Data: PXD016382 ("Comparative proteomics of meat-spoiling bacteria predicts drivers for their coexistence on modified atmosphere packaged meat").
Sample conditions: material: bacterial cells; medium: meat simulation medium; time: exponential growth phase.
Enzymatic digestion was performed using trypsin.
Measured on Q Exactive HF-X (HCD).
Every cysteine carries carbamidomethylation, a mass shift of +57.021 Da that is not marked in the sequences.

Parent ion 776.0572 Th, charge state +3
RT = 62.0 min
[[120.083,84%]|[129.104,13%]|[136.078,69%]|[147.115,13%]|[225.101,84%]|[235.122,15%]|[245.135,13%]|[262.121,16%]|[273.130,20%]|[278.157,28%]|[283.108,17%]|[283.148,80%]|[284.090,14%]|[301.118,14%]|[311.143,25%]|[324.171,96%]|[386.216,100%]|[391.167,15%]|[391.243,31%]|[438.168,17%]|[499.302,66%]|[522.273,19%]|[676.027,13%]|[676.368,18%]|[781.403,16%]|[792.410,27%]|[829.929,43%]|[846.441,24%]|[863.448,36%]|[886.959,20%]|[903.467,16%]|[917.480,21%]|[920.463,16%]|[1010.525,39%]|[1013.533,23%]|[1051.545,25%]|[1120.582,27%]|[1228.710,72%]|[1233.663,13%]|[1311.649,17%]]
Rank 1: QGDPGVTQFYLSLEDELMKR (very likely, 90%)
Precursor mass error: +8.0 ppm | Bond coverage: 5 of 19 | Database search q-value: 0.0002 | Neutral mass: 2325.150 Da
Matched peaks: 120.083 is Imm-F, 136.078 is Imm-Y, 283.108 is b3-H2O, 284.090 is b3-NH3, 301.118 is b3, 438.168 is b5-NH3, 676.027 is y17 3+, 886.959 is y14 2+, 920.463 is y7, 1013.533 is y17 2+, 1120.582 is y9, 1233.663 is y10